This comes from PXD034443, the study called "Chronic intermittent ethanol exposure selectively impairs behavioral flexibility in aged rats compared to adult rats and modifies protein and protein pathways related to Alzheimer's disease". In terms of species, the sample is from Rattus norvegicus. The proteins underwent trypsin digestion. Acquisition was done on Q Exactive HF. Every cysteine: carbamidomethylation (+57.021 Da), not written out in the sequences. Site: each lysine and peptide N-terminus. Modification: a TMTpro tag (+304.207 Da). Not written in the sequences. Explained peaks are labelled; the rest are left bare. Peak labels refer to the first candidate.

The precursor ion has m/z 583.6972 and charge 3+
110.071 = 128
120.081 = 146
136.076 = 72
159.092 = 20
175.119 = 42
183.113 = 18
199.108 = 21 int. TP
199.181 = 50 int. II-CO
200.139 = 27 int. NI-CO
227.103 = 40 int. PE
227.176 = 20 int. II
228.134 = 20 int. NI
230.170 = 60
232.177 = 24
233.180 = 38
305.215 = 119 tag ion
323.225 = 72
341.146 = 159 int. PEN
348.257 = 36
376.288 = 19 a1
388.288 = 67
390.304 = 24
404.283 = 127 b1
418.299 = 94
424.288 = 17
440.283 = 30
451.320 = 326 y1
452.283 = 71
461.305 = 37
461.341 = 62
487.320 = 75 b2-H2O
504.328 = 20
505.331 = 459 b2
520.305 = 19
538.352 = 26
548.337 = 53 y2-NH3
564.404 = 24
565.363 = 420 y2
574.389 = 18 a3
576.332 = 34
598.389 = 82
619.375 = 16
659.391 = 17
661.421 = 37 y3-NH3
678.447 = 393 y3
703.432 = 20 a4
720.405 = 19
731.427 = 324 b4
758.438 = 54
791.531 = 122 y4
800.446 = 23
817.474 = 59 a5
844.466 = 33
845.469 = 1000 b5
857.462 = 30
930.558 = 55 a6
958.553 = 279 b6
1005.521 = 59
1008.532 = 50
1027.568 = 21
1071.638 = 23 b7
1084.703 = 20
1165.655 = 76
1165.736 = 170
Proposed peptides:
  VTPENIILNK [99%]
PTMs: only the fixed ones; Matched intensity: 70%; Bonds covered: 8 of 9; Precursor neutral mass: 1748.070 Da; Peptide ends: one end was not made by the enzyme; Order taken from the database: P3-E4